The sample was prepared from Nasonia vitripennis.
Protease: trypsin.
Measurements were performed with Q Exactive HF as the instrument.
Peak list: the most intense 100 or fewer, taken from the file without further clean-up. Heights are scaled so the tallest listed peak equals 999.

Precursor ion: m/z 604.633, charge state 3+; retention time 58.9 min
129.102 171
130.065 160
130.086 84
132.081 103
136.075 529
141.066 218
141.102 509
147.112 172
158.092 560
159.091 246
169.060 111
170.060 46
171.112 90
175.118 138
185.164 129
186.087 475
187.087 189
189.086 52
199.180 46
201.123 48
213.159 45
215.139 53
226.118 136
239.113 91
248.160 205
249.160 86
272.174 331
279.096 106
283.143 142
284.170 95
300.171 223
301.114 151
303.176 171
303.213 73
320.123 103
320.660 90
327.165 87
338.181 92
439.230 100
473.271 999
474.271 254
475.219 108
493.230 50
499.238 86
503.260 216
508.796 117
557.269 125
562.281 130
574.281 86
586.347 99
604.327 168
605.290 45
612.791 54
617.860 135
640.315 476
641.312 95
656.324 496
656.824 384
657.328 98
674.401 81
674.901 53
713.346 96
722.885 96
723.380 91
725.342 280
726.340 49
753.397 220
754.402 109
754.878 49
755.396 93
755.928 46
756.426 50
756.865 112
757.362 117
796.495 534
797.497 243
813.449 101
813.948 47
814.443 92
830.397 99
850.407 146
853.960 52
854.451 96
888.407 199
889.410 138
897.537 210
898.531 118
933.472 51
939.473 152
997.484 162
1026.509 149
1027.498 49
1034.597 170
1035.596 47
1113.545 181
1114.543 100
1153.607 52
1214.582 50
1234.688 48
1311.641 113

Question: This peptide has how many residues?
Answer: A total of 15 residues.

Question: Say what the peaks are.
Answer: 175.118 y1+, 303.176 y2+, 503.260 y4+, 640.315 y5+, 320.660 y5++, 753.397 y6+, 939.473 y7+, 1026.509 y8+, 1113.545 y9+, 557.269 y9++, 1214.582 y10+, 1311.641 y11+, 656.324 y11++, 713.346 y12++, 756.865 y13++, 300.171 b2+, 158.092 y1-NH3+, 272.174 a2+, 159.091 immonium W, 656.824 y11++ isotope, 657.328 y11++ 2nd isotope, 754.402 y6+ isotope, 757.362 y13++ isotope, 1114.543 y9+ isotope

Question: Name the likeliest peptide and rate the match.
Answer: LWSNPTSSWIHAEQR, probability 0.98
Likely interfering peptide: NADYITVHTPLIPQTK, charge 3, m/z 604.33; its peaks: 147.112 y1+, 186.087 b2+, 248.160 y2+, 301.114 b3+, 473.271 y4+, 796.495 y7+, 897.537 y8+, 1034.597 y9+